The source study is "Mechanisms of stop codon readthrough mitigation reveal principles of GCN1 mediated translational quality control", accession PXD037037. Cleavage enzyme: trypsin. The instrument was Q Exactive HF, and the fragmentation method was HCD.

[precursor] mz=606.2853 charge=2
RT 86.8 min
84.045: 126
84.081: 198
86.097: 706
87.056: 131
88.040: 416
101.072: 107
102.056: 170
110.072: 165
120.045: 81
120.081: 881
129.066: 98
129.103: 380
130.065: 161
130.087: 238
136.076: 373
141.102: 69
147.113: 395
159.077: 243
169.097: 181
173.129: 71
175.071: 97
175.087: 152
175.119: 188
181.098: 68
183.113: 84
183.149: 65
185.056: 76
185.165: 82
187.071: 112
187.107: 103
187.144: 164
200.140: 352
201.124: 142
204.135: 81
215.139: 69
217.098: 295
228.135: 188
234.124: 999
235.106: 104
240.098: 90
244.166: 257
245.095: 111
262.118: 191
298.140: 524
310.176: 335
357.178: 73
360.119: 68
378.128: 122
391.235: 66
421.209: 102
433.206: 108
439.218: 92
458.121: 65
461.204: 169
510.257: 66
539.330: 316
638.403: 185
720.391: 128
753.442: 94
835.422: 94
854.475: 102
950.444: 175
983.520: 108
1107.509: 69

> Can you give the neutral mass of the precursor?
First m/z − 1.00728, then × 2: 1210.556 Da.

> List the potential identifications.
NFDDIPAEYK, probability 99%

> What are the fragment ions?
mz,ion
84.05,imm. E-H2O
84.08,imm. K-NH3
86.10,imm. L/I
87.06,a1
88.04,imm. D
102.06,imm. E
120.08,imm. F
129.10,y1-H2O
130.09,y1-NH3
136.08,imm. Y
141.10,PA-CO internal
147.11,y1
169.10,PA internal
234.12,a2
245.10,b2-NH3
262.12,b2
298.14,PAE internal
310.18,y2
360.12,b3-NH3
378.13,FDD internal
421.21,y3-H2O
439.22,y3
461.20,PAEY internal
510.26,y4
720.39,y6
835.42,y7
950.44,y8

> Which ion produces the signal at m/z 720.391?
m/z 720.391 is identified as y6, representing the last 6 residues (IPAEYK), charge 1+.